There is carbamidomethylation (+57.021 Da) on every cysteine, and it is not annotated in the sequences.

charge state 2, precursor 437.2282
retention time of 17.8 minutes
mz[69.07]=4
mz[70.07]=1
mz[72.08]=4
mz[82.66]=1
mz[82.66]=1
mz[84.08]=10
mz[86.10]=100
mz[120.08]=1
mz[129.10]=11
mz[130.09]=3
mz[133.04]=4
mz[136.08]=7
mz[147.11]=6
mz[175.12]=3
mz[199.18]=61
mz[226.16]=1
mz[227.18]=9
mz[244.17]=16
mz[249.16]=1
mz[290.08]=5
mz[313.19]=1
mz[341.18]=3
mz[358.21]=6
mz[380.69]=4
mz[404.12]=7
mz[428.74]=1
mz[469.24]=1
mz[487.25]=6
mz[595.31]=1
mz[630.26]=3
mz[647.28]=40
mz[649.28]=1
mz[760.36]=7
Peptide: IICENPK (99%)
Calculated mass: 872.4426 Da
Precursor mass error: -0.8 ppm
Matched intensity: 92%
Backbone bonds with an ion: 6 of 6
Peak assignments: {"P immonium": 70.07, "K-17 immonium": 84.08, "L/I immonium": 86.10, "y1-18": 129.10, "y1-17": 130.09, "C(cam) immonium": 133.04, "y1": 147.11, "a2": 199.18, "y2-18": 226.16, "b2": 227.18, "y2": 244.17, "int CE": 290.08, "y3-17": 341.18, "y3": 358.21, "y6^2+": 380.69, "int CEN": 404.12, "y4-18": 469.24, "y4": 487.25, "y5-17": 630.26, "y5": 647.28, "y6": 760.36}

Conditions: For digestion, trypsin was used.